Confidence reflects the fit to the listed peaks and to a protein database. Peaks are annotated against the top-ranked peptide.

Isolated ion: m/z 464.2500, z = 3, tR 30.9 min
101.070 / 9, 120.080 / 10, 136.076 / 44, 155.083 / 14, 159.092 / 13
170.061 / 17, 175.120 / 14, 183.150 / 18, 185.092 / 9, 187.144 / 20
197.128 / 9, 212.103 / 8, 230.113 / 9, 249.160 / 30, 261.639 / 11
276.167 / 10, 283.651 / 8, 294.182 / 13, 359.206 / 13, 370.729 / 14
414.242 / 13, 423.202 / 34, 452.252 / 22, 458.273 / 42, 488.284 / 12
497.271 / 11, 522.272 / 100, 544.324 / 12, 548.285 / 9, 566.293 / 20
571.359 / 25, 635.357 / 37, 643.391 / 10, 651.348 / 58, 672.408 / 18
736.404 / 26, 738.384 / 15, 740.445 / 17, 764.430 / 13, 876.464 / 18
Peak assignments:
175.12  y1 +R
276.17  y2 +T
423.20  y3 +M(ox)
212.10  y3^2
522.27  y4 +V
261.64  y4^2
635.36  y5 +L
736.40  y6 +T
230.11  b2 +QT
497.27  b5 +GPI
359.21  y3-64
458.27  y4-64
571.36  y5-64
672.41  y6-64
876.46  y8-18
566.29  b6-18
738.38  b8-18
101.07  a1
155.08  internal GP
Call: QTGPISATLVM(ox)TR - 0.99
Modified residues: oxidation on M11
Molecular formula: C58H103N17O20S
Monoisotopic mass: 1389.7286 Da
Share of listed intensity explained: 54%
Bond coverage: 8 of 12
Species: Homo sapiens
Measured neutral mass: 1389.728 Da
Residues the ladder does not order: Q1-T2, G3-I5, S6-A7

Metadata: The specimen is from Homo sapiens. The proteins underwent trypsin digestion. MS2 fragmentation method: HCD.